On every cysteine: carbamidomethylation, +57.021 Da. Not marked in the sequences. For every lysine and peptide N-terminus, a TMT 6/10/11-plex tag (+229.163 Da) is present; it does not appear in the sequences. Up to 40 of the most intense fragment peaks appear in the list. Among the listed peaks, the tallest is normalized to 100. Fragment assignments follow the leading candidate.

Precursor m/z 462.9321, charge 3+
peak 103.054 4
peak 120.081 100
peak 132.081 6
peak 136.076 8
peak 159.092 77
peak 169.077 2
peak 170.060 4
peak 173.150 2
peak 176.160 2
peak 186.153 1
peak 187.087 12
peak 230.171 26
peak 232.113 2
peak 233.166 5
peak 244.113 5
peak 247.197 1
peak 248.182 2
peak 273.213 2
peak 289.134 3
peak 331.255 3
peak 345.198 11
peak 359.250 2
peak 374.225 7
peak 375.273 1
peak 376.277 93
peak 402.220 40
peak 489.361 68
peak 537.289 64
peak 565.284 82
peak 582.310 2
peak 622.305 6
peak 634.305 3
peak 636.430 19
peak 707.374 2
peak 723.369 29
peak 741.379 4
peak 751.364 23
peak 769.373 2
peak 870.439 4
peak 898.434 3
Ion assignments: 120.081 is immonium F; 136.076 is immonium Y; 159.092 is immonium W; 230.171 is tag ion; 345.198 is b1+; 359.250 is y1-NH3+; 374.225 is a2+; 376.277 is y1+; 402.220 is b2+; 489.361 is y2+; 537.289 is a3+; 565.284 is b3+; 636.430 is y3+; 723.369 is a4+; 751.364 is b4+; 870.439 is a5+; 898.434 is b5+
Candidate: DGYWFLK
Match confidence: secure
Molecular formula: C63[13C]8H101N11[15N]2O15; Theoretical neutral mass: 1385.7749 Da; Bonds covered: 6 of 6; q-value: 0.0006; Stretches of unproven order: none

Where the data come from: Biological source: Homo sapiens. Sample conditions: strain: iPSC line with NKX2-1 GFP and SFTPC tdTomato reporters; material: iPSC-derived alveolar epithelial type 2 cells; genotype: doxycycline-inducible KRAS G12D in AAVS1; extract: whole proteome; tmt mix: doxycycline vs vehicle. The proteins underwent trypsin digestion. For these measurements the instrument was Q Exactive HF-X. Charge deconvolution was applied to those fragments whose charge was readable.